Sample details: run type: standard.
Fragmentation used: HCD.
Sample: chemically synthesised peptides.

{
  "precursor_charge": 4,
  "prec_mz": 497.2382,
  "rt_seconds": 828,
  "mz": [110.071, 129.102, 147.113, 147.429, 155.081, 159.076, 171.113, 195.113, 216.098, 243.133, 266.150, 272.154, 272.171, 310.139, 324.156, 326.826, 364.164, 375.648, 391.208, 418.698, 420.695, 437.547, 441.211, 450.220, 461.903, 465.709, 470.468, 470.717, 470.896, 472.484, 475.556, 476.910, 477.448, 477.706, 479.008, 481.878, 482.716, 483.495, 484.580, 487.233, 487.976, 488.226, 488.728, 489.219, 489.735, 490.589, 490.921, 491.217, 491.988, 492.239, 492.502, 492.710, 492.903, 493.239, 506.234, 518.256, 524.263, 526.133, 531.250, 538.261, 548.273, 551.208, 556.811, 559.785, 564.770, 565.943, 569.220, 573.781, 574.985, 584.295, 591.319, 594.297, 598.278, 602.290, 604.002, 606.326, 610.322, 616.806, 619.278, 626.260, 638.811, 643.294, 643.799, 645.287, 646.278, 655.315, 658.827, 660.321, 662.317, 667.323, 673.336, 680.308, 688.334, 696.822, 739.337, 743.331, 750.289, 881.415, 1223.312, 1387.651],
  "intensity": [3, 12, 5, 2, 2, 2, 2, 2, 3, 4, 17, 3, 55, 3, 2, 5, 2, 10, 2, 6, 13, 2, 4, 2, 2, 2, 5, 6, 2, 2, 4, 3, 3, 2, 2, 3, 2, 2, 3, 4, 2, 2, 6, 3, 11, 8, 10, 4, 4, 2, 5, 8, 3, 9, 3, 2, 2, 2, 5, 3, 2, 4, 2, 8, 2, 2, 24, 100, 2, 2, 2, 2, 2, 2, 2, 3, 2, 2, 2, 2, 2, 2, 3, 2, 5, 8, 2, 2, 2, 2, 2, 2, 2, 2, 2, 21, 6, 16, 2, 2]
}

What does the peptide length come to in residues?
A total of 18 residues.

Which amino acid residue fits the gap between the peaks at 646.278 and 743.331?
The residue matching the gap of 97.053 is proline (P), residue mass 97.053.

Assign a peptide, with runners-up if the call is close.
RSHHHPEPPAPPDGSDPR (99%)

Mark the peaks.
y2 (272.171); y5 (531.250); y6 (646.278); y7 (743.331); y8++ (420.695); b4 (518.256); b5 (655.315); b7 (881.415); b7++ (441.211); b8++ (489.735); b8+++ (326.826); b9++ (538.261); b10++ (573.781); b10-H2O++ (564.770); b12-NH3++ (662.317); internal PP (195.113); internal PPA (266.150); internal PPD (310.139); internal PEP (324.156); internal PPDGSD (569.220); imm. H (110.071)

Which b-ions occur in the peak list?
b4, b5, b7, b8, b9 and b10.

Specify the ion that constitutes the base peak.
m/z 573.781 is assigned as b10++, that is, the first 10 residues (RSHHHPEPPA), charge 2+.

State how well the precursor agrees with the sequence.
Calculation gives m/z 497.2386, hence an error of -0.8 ppm.